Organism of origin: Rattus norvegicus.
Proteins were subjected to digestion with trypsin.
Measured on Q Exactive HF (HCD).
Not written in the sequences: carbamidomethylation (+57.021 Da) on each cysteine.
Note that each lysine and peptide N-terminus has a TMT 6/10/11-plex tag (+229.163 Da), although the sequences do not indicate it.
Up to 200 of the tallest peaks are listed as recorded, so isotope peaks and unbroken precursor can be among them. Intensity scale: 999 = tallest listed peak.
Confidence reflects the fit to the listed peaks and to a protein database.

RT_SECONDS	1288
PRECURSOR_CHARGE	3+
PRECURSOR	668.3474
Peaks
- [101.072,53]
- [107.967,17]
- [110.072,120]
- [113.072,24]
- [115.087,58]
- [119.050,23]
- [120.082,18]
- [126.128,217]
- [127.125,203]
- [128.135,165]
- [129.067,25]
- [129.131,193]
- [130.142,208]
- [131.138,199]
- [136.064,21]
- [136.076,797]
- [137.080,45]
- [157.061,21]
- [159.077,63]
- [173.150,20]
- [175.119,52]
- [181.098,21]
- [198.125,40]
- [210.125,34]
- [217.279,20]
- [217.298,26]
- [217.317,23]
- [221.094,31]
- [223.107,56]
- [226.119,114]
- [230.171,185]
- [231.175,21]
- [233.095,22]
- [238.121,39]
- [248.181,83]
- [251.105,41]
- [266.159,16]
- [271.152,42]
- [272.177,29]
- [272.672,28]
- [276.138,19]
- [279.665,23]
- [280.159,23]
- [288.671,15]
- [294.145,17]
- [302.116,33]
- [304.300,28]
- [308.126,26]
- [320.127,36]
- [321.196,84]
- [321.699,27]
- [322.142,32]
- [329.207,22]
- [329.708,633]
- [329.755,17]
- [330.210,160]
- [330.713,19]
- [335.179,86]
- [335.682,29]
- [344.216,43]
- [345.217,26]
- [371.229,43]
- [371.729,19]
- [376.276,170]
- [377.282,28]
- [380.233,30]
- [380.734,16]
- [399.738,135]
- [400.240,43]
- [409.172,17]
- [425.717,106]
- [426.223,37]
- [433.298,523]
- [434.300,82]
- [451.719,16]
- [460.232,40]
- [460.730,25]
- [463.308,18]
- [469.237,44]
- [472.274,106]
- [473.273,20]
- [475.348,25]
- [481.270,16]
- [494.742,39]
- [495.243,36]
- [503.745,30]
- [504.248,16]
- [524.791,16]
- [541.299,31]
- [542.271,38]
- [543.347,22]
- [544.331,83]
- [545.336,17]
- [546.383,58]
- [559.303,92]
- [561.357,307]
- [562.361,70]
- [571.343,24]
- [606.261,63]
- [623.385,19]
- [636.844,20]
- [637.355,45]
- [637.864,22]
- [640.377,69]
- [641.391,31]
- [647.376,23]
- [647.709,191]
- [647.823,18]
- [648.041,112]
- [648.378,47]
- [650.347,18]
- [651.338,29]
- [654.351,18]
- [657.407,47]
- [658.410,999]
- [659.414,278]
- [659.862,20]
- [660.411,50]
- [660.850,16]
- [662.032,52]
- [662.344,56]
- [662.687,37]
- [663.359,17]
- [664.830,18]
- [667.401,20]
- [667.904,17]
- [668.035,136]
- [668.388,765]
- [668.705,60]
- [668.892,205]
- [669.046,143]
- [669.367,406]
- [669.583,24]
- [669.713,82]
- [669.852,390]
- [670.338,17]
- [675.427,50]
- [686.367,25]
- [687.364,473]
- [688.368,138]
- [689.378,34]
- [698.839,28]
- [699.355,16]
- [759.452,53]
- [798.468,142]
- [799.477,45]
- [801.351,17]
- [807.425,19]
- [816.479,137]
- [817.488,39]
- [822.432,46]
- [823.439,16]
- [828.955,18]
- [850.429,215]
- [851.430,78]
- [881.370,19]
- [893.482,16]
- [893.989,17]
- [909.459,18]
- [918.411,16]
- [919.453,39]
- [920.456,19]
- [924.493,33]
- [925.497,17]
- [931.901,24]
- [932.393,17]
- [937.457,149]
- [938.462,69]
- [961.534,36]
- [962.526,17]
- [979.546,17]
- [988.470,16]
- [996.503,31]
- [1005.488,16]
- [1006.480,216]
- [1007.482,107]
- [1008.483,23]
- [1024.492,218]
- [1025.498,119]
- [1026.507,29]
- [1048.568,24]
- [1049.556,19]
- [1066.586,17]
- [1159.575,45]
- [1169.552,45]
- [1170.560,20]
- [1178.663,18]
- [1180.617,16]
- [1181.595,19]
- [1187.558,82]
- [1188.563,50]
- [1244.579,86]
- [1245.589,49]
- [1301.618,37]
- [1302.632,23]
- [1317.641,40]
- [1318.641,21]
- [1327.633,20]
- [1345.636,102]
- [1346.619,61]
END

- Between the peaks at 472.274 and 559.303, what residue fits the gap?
  Gap 87.029: serine (S), residue mass 87.032.

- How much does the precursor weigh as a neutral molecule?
  Evaluating 3 × (m/z − 1.00728) gives 2002.020 Da.

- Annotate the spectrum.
  658.410 = y4 | 136.076 = imm(Y) | 329.708 = y4 2+ | 433.298 = y2 | 687.364 = b4 | 561.357 = y3 | 659.414 = y4 isotope | 1024.492 = b7 | 126.128 = tag reporter | 1006.480 = b7-H2O | 850.429 = b5 | 130.142 = tag reporter | 127.125 = tag reporter | 131.138 = tag reporter | 129.131 = tag reporter | 230.171 = intact tag | 376.276 = y1 | 128.135 = tag reporter | 330.210 = y4 2+ isotope | 937.457 = b6 | 798.468 = y6-H2O | 688.368 = b4 isotope | 816.479 = y6 | 399.738 = y6-H2O 2+ | 1025.498 = b7 isotope | 226.119 = int PQ | 1007.482 = b7-H2O isotope | 472.274 = b2 | 1345.636 = b10 | 559.303 = b3 | 1244.579 = b9 | 321.196 = y4-NH3 2+ | 544.331 = y3-NH3 | 1187.558 = b8 | 434.300 = y2 isotope | 851.430 = b5 isotope | 562.361 = y3 isotope | 938.462 = b6 isotope | 159.077 = int GT | 662.344 = parent-H2O 3+ | 223.107 = int YS-CO | 759.452 = y5 | 101.072 = imm(Q) | 1188.563 = b8 isotope | 1245.589 = b9 isotope | 822.432 = a5 | 137.080 = imm(Y) isotope | 1169.552 = b8-H2O | 799.477 = y6-H2O isotope | 371.229 = y5-H2O 2+ | 400.240 = y6-H2O 2+ isotope | 344.216 = b1 | 251.105 = int YS | 198.125 = int PQ-CO | 919.453 = b6-H2O | 817.488 = y6 isotope | 961.534 = y7-H2O | 322.142 = int YGT | 996.503 = a7 | 541.299 = b3-H2O | 221.094 = int YG | 380.233 = y5 2+ | 1026.507 = b7 2nd isotope | 377.282 = y1 isotope | 272.672 = y3-NH3 2+ | 321.699 = y4-NH3 2+ isotope | 308.126 = int SYG | 1048.568 = y8-H2O | 1008.483 = b7-H2O 2nd isotope | 543.347 = y3-H2O | 231.175 = intact tag isotope | 473.273 = b2 isotope | 1170.560 = b8-H2O isotope | 330.713 = y4 2+ 2nd isotope | 920.456 = b6-H2O isotope | 1049.556 = y8-NH3 | 371.729 = y5-H2O 2+ isotope | 909.459 = a6 | 979.546 = y7 | 409.172 = int SYGT | 670.338 = b4-NH3 | 545.336 = y3-NH3 isotope | 524.791 = y8-H2O 2+ | 380.734 = y5 2+ isotope | 481.270 = y7-H2O 2+ | 823.439 = a5 isotope

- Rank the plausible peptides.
  - NQSQYSSYGTPQGK [99%]

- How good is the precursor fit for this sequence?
  That is an error of +2.1 ppm, since the calculated m/z is 668.3460.

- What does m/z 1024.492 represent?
  The peak at m/z 1024.492 is assigned to b7, which represents the first 7 residues (NQSQYSS), charge 1+.

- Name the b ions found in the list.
  b1, b2, b3, b4, b5, b6, b7, b8, b9 and b10.

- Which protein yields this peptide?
  Interleukin enhancer-binding factor 3 (Ilf3, Q9JIL3), residues 761 to 774.